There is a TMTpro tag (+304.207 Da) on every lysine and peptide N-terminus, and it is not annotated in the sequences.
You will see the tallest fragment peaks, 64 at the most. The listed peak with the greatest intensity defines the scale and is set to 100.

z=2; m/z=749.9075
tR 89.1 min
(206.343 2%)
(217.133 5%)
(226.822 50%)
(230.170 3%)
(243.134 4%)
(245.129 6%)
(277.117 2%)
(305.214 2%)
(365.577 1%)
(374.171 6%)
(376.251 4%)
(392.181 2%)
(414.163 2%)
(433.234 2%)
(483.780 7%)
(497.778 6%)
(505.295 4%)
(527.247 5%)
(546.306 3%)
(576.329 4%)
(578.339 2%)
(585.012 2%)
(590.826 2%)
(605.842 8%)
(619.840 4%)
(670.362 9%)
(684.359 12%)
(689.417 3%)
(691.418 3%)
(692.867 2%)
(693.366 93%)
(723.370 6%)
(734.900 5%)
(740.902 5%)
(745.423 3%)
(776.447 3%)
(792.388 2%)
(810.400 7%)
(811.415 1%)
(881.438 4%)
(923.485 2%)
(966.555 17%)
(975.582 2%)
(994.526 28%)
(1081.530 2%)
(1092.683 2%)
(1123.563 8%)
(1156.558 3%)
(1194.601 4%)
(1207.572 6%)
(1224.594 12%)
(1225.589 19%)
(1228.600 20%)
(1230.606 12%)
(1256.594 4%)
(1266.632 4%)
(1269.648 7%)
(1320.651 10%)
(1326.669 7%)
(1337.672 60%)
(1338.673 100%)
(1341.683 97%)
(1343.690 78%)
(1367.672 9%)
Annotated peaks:
- 527.247: y4
- 723.370: y6 +PV
- 810.400: y7 +S
- 923.485: y8 +I
- 994.526: y9 +A
- 1123.563: y10 +E
- 376.251: b1 +A
- 505.295: b2 +E
- 576.329: b3 +A
- 689.417: b4 +I
- 776.447: b5 +S
- 792.388: y7-H2O
- 740.902: precursor-H2O++
- 305.214: intact tag
Proposed sequence: AEAISPVPFEI plus a sodium ion in place of a proton (+21.982 Da), site not determined
Conf.: 40%
Measured neutral mass: 1497.800 Da

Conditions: Proteolytic enzyme: trypsin. Instrument: Orbitrap Fusion Lumos.